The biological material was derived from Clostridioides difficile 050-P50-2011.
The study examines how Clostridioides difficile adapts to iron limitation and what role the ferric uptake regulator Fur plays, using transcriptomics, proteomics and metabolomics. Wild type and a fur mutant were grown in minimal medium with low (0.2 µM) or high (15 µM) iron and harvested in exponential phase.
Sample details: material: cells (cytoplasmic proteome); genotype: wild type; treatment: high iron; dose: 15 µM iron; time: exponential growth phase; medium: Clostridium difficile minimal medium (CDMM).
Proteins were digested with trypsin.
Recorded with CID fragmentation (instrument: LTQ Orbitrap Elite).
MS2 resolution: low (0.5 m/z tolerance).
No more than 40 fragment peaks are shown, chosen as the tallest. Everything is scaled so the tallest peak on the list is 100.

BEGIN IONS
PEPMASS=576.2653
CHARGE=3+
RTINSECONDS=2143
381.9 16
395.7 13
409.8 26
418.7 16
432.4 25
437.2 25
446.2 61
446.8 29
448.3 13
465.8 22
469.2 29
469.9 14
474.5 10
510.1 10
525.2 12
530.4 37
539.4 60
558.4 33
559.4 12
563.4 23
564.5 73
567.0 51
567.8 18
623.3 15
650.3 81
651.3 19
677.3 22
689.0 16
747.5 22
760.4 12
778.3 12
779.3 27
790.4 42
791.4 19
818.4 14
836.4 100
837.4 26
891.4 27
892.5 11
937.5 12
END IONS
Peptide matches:
  IREDM(diox)LTGESDDVSK, moderate, 70%
Measured neutral mass: 1725.774 Da
Peak assignments: 448.3 -> y4, 563.4 -> y5, 650.3 -> y6, 779.3 -> y7, 836.4 -> y8, 418.7 -> y8²⁺, 937.5 -> y9, 469.2 -> y9²⁺, 677.3 -> b5, 790.4 -> b6, 395.7 -> b6²⁺, 891.4 -> b7, 446.2 -> b7²⁺, 539.4 -> b9²⁺, 747.5 -> b13²⁺, 437.2 -> b7-H2O²⁺, 530.4 -> b9-H2O²⁺, 651.3 -> y6 13C, 791.4 -> b6 13C, 837.4 -> y8 13C, 892.5 -> b7 13C